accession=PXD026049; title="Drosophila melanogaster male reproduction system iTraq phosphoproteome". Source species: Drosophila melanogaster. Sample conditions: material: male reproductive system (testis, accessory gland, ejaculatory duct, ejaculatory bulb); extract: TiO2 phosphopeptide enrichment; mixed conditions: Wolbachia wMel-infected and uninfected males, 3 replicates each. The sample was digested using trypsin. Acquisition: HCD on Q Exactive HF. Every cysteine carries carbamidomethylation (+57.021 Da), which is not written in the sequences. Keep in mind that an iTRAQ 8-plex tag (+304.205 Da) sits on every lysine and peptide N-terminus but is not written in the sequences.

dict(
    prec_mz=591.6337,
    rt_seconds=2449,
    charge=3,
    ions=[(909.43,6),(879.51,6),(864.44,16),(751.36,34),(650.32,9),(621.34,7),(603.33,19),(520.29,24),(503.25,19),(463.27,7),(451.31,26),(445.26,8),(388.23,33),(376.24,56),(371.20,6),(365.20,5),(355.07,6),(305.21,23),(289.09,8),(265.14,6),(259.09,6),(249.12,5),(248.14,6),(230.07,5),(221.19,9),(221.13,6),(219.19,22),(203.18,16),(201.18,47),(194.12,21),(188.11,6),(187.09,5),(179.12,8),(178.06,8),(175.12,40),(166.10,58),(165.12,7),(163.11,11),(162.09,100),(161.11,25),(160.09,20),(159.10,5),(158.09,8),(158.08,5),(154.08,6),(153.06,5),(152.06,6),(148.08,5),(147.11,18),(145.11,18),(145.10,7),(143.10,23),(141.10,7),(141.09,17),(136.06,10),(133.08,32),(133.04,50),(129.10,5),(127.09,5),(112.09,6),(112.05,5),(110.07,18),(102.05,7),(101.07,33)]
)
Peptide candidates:
1. ASGTCQLTFDNVR - 0.99
Molecular formula: C67[13C]7H121N22[15N]O25S
Backbone bonds with an ion: 10 of 12
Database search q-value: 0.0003
Observed mass: 1771.879 Da
Assignments: 101.07 Q immonium; 112.09 R-NH3 immonium; 133.04 C(cam) immonium; 158.09 y1-NH3; 175.12 y1; 371.20 y3-NH3; 376.24 b1; 388.23 y3; 445.26 b2-H2O; 463.27 b2; 503.25 y4; 520.29 b3; 603.33 b4-H2O; 621.34 b4; 650.32 y5; 751.36 y6; 864.44 y7; 909.43 b6